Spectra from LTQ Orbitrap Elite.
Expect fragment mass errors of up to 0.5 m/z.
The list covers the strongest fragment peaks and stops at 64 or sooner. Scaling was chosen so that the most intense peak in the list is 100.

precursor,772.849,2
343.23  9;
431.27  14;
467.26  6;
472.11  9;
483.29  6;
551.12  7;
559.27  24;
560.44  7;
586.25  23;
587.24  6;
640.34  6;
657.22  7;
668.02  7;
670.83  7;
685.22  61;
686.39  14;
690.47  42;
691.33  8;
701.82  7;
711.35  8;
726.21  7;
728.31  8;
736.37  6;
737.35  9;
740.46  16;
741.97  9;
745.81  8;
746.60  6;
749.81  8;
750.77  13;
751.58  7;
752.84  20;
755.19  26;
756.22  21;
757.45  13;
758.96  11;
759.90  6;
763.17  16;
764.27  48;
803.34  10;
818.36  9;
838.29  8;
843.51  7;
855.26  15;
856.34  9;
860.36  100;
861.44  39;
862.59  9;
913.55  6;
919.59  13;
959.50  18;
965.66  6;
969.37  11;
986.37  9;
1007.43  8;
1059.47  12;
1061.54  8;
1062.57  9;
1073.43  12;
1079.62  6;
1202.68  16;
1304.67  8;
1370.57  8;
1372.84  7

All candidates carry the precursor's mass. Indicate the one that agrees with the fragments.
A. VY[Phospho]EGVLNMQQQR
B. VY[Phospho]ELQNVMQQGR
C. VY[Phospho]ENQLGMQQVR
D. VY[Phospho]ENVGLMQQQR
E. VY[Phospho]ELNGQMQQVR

Final answer: D, VY[Phospho]ENVGLMQQQR.

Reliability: 99%
Matched peaks:
860.36 → y7
685.22 → b5
690.47 → y5
861.44 → y7 isotope
559.27 → y4
586.25 → b4
959.50 → y8
1202.68 → y10
855.26 → b7
686.39 → b5 isotope
431.27 → y3
1073.43 → y9
969.37 → b8-NH3
803.34 → y6
986.37 → b8
343.23 → b2
472.11 → b3
856.34 → b7 isotope
1370.57 → b11
691.33 → y5 isotope
838.29 → b7-NH3
668.02 → b5-NH3
843.51 → y7-NH3
560.44 → y4 isotope
657.22 → a5
587.24 → b4 isotope